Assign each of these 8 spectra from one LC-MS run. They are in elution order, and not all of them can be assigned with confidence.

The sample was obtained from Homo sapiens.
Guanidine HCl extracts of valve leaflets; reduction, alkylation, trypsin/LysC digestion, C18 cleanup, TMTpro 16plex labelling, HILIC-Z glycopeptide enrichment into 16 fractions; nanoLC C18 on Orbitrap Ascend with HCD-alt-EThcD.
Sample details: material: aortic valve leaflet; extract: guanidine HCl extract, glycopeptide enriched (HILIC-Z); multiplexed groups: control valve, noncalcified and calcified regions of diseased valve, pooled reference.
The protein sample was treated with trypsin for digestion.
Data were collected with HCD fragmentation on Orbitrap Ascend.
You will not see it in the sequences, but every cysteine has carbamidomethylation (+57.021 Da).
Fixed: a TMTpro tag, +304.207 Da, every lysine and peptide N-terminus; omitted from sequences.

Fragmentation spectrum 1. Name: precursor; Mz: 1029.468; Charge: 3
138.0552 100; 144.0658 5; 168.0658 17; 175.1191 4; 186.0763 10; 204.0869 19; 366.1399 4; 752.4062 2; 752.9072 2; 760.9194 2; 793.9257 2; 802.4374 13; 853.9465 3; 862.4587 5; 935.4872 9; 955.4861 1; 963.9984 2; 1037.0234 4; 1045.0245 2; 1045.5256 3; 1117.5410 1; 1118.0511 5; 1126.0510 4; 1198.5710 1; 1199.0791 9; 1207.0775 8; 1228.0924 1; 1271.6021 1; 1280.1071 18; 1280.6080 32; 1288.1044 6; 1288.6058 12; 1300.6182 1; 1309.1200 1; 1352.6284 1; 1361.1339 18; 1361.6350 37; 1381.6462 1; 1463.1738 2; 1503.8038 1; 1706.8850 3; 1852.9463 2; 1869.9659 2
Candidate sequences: unidentified

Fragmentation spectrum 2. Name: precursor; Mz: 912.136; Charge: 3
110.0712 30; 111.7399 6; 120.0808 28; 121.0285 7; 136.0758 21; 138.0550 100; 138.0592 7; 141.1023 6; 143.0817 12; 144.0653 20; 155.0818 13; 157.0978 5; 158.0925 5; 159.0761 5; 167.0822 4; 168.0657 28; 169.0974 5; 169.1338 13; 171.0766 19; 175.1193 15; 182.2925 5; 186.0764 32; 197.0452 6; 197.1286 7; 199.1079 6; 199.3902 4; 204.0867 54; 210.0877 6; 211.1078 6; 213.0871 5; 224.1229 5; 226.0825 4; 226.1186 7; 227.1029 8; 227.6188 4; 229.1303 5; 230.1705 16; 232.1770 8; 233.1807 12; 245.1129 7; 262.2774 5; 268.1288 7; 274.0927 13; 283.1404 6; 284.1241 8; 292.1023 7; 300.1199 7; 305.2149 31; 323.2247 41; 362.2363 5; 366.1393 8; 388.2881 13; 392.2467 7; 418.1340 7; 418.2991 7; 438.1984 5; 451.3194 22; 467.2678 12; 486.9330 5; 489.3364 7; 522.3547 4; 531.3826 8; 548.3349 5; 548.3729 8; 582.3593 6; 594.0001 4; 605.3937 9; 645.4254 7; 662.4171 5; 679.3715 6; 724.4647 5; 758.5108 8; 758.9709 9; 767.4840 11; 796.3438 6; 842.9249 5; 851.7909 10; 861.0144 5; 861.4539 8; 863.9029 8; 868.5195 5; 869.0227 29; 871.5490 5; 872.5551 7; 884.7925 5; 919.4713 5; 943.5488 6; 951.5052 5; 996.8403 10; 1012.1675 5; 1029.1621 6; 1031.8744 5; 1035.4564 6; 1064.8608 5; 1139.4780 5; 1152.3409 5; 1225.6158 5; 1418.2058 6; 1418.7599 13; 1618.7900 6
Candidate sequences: {"LLNINPNK carrying about 1200 Da of N-glycan of unsettled composition": "very likely"}
Labelled peaks: ox HexNAc fragment at 138.0550, ox HexNAc fragment at 144.0653, ox HexNAc-2H2O at 168.0657, ox HexNAc-H2O at 186.0764, ox HexNAc at 204.0867, cleaved tag at 305.2149, ox HexHexNAc at 366.1393, b1 at 418.2991, y1 at 451.3194, b2 at 531.3826, y2-NH3 at 548.3349, b3 at 645.4254, y3 at 662.4171, b4 at 758.5108, Y0 2+ at 767.4840, Y1 2+ at 869.0227, b5 at 872.5551

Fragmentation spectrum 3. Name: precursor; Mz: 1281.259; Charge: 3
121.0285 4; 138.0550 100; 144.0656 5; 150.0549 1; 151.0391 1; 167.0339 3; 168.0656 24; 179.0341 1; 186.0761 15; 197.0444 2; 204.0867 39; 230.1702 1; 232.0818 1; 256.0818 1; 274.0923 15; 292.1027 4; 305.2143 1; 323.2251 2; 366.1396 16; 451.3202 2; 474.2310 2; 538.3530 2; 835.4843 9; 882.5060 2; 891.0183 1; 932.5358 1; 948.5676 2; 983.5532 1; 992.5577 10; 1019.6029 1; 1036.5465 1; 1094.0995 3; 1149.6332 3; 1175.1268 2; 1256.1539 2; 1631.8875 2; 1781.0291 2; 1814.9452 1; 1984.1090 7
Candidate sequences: {"NETLALPAESK plus an N-glycan near 2061 Da; its composition is open": "very likely"}
Labelled peaks: ox HexNAc fragment at 138.0550, ox HexNAc fragment at 144.0656, ox HexNAc-2H2O at 168.0656, ox HexNAc-H2O at 186.0761, ox HexNAc at 204.0867, cleaved tag at 305.2143, ox HexHexNAc at 366.1396, y1 at 451.3202, y2 at 538.3530, y5 at 835.4843, Y0 2+ at 891.0183, y6 at 948.5676, Y1 2+ at 992.5577, y7 at 1019.6029, Y2 2+ at 1094.0995, Y3 2+ at 1175.1268, Y4 2+ at 1256.1539, Y0 at 1781.0291, Y1 at 1984.1090

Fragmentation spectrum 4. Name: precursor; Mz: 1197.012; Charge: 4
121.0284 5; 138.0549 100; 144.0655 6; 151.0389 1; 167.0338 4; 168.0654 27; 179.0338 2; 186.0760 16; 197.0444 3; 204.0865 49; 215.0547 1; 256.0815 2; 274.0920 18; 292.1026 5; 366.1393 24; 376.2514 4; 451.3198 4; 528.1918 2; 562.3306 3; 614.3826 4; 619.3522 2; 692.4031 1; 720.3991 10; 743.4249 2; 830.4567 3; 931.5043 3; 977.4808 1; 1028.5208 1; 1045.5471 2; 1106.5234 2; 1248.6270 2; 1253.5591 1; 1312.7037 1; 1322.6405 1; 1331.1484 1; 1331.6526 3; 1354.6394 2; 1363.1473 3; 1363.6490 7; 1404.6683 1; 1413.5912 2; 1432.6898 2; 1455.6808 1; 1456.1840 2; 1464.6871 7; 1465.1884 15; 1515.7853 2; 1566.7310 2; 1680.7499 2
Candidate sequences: {"AWGTPCEM[+15.9949]CPAVNTSEYK plus an N-glycan near 2060 Da; its composition is open": "very likely"}
Labelled peaks: ox HexNAc fragment at 138.0549, ox HexNAc fragment at 144.0655, ox HexNAc-2H2O at 168.0654, ox HexNAc-H2O at 186.0760, ox HexNAc at 204.0865, ox NeuAc-H2O at 274.0920, ox NeuAc at 292.1026, ox HexHexNAc at 366.1393, b1 at 376.2514, y1 at 451.3198, ox Hex2HexNAc at 528.1918, b2 at 562.3306, y2 at 614.3826, b3 at 619.3522, a4 at 692.4031, b4 at 720.3991, y3 at 743.4249, y4 at 830.4567, y5 at 931.5043, b6 at 977.4808, y6-NH3 at 1028.5208, y6 at 1045.5471, b7 at 1106.5234, b8 at 1253.5591, y9 at 1312.7037, Y0 2+ at 1363.1473, Y0 2+ 13C at 1363.6490, b9 at 1413.5912, Y1 2+ at 1464.6871, Y1 2+ 13C at 1465.1884, b12 at 1680.7499

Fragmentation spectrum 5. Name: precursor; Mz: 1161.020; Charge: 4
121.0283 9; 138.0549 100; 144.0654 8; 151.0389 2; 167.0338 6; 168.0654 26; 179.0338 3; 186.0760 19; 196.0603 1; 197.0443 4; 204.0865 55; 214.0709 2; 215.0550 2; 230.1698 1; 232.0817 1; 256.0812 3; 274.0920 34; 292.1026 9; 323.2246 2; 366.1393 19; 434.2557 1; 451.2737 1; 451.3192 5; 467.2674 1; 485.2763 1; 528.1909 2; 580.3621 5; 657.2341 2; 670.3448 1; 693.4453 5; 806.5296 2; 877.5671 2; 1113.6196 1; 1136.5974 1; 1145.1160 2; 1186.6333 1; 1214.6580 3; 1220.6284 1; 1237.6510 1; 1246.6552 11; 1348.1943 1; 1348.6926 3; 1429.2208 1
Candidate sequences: {"ETNTTSQM[+15.9949]QAALLEK carrying about 2352 Da of N-glycan of unsettled composition": "very likely"}
Labelled peaks: ox HexNAc fragment at 138.0549, ox HexNAc fragment at 144.0654, ox HexNAc-2H2O at 168.0654, ox HexNAc-H2O at 186.0760, ox HexNAc at 204.0865, ox NeuAc-H2O at 274.0920, ox NeuAc at 292.1026, ox HexHexNAc at 366.1393, b1 at 434.2557, y1 at 451.3192, ox Hex2HexNAc at 528.1909, y2 at 580.3621, ox HexHexNAcNeuAc at 657.2341, y3 at 693.4453, y4 at 806.5296, y5 at 877.5671, Y0 2+ at 1145.1160, Y1 2+ at 1246.6552, Y2 2+ at 1348.1943, Y2 2+ 13C at 1348.6926, Y3 2+ at 1429.2208

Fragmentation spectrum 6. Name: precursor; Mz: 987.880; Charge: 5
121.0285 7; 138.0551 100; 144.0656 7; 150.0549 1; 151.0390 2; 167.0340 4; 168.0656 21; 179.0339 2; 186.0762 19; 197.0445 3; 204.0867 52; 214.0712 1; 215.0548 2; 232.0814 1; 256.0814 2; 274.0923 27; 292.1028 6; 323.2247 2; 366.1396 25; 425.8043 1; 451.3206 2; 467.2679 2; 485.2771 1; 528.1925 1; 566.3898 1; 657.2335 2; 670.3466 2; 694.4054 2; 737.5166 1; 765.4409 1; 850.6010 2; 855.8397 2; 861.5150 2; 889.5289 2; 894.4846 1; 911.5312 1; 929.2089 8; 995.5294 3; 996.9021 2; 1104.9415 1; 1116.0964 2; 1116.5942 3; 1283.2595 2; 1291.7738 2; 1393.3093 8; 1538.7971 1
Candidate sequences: {"KIPAINQTITEANEK carrying about 2353 Da of N-glycan of unsettled composition": "very likely"}
Labelled peaks: ox HexNAc fragment at 138.0551, ox HexNAc fragment at 144.0656, ox HexNAc-2H2O at 168.0656, ox HexNAc-H2O at 186.0762, ox HexNAc at 204.0867, ox HexHexNAc at 366.1396, b2 2+ at 425.8043, y1 at 451.3206, ox Hex2HexNAc at 528.1925, b5 2+ at 566.3898, y3 at 694.4054, b1 at 737.5166, y4 at 765.4409, b2 at 850.6010, Y0 3+ at 861.5150, y5 at 894.4846, Y1 3+ at 929.2089, y6 at 995.5294, Y2 3+ at 996.9021, Y4 3+ at 1104.9415, Y0 2+ at 1291.7738, Y1 2+ at 1393.3093

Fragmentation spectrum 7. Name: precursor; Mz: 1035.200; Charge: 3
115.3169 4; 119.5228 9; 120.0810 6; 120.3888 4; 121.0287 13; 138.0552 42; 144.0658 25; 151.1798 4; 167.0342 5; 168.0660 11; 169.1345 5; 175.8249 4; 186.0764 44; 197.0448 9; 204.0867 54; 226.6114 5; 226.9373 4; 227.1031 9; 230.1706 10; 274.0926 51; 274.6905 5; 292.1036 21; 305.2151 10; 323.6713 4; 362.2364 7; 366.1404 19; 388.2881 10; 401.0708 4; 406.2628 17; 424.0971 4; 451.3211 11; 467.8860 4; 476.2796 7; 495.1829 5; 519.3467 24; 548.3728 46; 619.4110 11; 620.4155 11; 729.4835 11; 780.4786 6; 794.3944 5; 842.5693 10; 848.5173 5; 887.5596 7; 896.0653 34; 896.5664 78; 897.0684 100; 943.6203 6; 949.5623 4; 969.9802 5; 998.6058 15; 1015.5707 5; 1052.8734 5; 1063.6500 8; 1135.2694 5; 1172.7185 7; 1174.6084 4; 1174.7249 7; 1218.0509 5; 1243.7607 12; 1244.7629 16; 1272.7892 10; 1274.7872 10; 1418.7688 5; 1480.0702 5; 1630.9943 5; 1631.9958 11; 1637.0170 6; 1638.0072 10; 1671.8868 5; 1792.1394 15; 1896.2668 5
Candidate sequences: {"TLPILTTQAPK with O-linked sugar of composition HexNAc2Hex2NeuAc2 (+1312.455 Da); the site is not settled": "very likely"}
Labelled peaks: ox HexNAc fragment at 138.0552, ox HexNAc fragment at 144.0658, ox HexNAc-2H2O at 168.0660, ox HexNAc-H2O at 186.0764, ox HexNAc at 204.0867, ox NeuAc-H2O at 274.0926, y2 2+ at 274.6905, ox NeuAc at 292.1036, cleaved tag at 305.2151, ox HexHexNAc at 366.1404, b1 at 406.2628, y1 at 451.3211, b2 at 519.3467, y2 at 548.3728, y3 at 619.4110, b4 at 729.4835, b5 at 842.5693, y5 at 848.5173, Y0 2+ at 896.0653, b6 at 943.6203, y6 at 949.5623, b8 at 1172.7185, b9 at 1243.7607, b9 13C at 1244.7629, y9 at 1272.7892

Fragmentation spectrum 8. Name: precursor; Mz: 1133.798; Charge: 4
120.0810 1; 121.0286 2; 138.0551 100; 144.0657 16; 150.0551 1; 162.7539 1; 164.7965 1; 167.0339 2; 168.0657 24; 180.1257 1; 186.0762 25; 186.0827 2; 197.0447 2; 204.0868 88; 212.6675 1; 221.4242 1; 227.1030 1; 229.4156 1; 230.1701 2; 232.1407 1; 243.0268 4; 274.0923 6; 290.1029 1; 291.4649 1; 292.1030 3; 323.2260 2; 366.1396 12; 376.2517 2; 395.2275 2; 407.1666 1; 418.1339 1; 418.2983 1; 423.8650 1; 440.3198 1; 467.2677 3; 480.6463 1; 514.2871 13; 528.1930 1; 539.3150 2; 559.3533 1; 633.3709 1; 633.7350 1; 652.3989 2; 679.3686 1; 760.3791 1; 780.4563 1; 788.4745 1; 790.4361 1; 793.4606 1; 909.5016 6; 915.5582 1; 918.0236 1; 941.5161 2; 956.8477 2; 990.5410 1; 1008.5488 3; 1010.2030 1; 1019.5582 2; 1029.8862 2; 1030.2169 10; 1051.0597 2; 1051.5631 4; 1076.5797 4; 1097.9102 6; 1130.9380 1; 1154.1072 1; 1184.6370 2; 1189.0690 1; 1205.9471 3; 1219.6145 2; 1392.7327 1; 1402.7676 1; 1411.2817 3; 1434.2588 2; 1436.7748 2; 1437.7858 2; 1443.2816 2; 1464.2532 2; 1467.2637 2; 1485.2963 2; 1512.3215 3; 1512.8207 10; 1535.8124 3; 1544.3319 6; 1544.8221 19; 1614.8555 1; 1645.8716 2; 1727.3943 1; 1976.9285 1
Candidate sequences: {"AYIQEFQEFSKNISVM[+15.9949]LGR carrying about 1648 Da of N-glycan of unsettled composition": "very likely"}
Labelled peaks: immonium F at 120.0810, ox HexNAc fragment at 138.0551, ox HexNAc fragment at 144.0657, ox HexNAc-2H2O at 168.0657, ox HexNAc-H2O at 186.0762, ox HexNAc at 204.0868, y2 at 232.1407, ox HexHexNAc at 366.1396, b1 at 376.2517, ox Hex2HexNAc at 528.1930, b2 at 539.3150, b3 at 652.3989, b4 at 780.4563, b5 at 909.5016, b11 2+ at 990.5410, Y1 3+ at 1029.8862, b7 at 1184.6370, Y1 2+ at 1544.3319, Y1 2+ 13C at 1544.8221, Y2 2+ at 1645.8716